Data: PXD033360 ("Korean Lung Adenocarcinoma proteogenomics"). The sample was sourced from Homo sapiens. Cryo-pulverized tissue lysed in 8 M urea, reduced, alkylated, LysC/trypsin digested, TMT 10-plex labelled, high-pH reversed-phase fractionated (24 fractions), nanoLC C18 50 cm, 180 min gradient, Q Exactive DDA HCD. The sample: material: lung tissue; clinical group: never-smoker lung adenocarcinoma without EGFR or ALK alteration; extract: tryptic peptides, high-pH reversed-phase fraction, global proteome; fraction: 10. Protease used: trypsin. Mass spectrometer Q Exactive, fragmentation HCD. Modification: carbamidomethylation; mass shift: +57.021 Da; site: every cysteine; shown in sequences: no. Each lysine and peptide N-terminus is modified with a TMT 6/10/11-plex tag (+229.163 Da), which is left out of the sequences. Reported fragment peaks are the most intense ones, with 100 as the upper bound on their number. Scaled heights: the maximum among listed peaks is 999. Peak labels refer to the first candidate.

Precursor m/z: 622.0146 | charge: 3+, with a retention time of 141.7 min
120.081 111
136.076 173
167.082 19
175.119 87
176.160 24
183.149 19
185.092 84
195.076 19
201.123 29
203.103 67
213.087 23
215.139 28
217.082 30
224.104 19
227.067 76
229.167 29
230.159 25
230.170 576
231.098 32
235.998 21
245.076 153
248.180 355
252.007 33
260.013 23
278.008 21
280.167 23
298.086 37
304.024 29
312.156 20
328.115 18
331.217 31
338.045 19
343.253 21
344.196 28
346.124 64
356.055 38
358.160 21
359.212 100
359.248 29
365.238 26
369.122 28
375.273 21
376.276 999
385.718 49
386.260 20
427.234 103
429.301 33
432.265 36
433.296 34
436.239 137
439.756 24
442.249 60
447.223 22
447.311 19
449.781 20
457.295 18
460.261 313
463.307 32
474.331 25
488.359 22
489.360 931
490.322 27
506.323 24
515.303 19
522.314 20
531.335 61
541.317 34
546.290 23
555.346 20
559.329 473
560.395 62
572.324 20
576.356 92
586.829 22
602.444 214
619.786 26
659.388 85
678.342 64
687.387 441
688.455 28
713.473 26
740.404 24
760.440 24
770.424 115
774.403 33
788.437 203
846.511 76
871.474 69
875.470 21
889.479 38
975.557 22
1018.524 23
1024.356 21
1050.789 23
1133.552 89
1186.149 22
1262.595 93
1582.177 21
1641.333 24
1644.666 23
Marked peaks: 376.276 [y1], 489.360 [y2], 602.444 [y3], 846.511 [y5], 975.557 [y6], 359.212 [b1], 460.261 [b2], 559.329 [b3], 687.387 [b4], 788.437 [b5], 889.479 [b6], 1018.524 [b7], 1133.552 [b8], 1262.595 [b9], 359.248 [y1-NH3], 713.473 [y4-H2O], 442.249 [b2-H2O], 541.317 [b3-H2O], 770.424 [b5-H2O], 871.474 [b6-H2O], 331.217 [a1], 432.265 [a2], 531.335 [a3], 659.388 [a4], 760.440 [a5], 185.092 [int. TT-H2O], 201.123 [int. TV], 203.103 [int. TT], 213.087 [int. TE-H2O], 217.082 [int. ED-CO], 227.067 [int. ED-H2O], 231.098 [int. TE], 245.076 [int. ED], 328.115 [int. TED-H2O], 346.124 [int. TED], 358.160 [int. DQ(+0.98)I], 230.170 [intact tag]
Best match: ETVQTTEDQ(+0.98)ILK (0.99)
PTMs: deamidation on Q9 | Formula: C75[13C]8H140N16[15N]2O29 | Theoretical neutral mass: 1863.0243 Da | Bonds covered: 11 of 11 | Source protein: Vinculin (VCL, P18206) | Protein's organism: Homo sapiens | Residues the ladder does not order: none